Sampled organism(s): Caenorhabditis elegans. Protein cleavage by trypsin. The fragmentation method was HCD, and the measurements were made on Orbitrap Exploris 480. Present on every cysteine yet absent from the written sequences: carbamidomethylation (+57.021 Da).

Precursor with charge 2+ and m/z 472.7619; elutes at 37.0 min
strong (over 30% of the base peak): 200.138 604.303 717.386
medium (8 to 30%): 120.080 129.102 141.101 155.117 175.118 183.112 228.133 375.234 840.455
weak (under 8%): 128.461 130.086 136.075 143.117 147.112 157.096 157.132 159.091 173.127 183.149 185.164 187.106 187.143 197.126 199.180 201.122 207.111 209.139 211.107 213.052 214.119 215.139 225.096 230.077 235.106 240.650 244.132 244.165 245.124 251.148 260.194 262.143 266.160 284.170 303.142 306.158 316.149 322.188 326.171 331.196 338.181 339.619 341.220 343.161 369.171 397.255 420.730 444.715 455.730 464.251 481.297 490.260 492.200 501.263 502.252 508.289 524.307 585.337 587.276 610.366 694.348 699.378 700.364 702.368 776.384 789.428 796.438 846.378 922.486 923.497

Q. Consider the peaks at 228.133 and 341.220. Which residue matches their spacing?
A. That is a gap of 113.087, so it matches leucine or isoleucine (L/I) (residue mass 113.084).

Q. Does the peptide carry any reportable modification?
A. None.

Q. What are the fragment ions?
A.
173.127 → int LS-CO
175.118 → y1
183.112 → int LS-H2O
200.138 → a2
201.122 → int LS
211.107 → b2-NH3
228.133 → b2
230.077 → int ND
245.124 → y2-NH3
316.149 → int DLS
341.220 → b3
343.161 → int LND
375.234 → y3
464.251 → p-NH3++
490.260 → y4
587.276 → y5-NH3
604.303 → y5
699.378 → y6-H2O
700.364 → y6-NH3
717.386 → y6

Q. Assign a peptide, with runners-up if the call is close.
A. NILNDLSR
Certainty: very high, 98%
Next best: nothing close

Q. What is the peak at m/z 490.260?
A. Ion y4 is the peak at m/z 490.260: the last 4 residues (DLSR), charge 1+.